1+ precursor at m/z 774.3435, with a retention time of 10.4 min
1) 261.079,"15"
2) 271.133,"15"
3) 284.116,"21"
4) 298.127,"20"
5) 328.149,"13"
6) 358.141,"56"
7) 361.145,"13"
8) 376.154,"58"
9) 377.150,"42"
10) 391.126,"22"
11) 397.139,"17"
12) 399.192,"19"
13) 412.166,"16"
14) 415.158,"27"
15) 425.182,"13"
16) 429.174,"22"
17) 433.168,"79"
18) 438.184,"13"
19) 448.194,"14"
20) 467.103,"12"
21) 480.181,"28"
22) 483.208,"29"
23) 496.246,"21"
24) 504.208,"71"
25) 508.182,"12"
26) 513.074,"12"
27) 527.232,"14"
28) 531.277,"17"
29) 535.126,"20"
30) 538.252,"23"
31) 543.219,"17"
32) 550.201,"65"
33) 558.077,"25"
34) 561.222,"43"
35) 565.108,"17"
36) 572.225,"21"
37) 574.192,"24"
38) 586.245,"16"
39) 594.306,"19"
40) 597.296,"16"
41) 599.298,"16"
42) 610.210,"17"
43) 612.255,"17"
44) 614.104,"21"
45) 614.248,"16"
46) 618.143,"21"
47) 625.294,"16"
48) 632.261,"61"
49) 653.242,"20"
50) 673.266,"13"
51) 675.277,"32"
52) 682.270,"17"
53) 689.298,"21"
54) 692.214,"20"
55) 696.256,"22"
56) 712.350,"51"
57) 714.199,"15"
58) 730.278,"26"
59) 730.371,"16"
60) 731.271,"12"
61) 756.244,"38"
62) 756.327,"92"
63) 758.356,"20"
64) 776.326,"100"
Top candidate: AAAGAGPEM (0.90) or VNGQPME (0.05)
Mods: none
Formula: C31H51N9O12S
Calculated monoisotopic mass: 773.3378 Da
Mass error: -2.0 ppm
Matched intensity: 37%
Cleavages seen: 7 of 8
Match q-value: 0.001
Protein: Mitogen-activated protein kinase 1 (MAPK1, P28482)
Organism: Homo sapiens
Neutral mass: 773.336 Da
Order taken from the database: none
Annotated peaks, assuming the first: 271.133 b4 | 284.116 int(GPE) | 358.141 y3-18 | 376.154 y3 | 399.192 b6 | 415.158 y4-18 | 433.168 y4 | 496.246 b7 | 504.208 y5 | 543.219 y6-18 | 561.222 y6 | 597.296 a8 | 614.248 y7-18 | 625.294 b8 | 632.261 y7 | 756.327 p-18

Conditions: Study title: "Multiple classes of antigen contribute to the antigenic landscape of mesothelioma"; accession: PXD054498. Sampled organism(s): Homo sapiens. Peptides analyzed as is, no protease digest. The experiment used Bruker Daltonics timsTOF series as its mass spectrometer.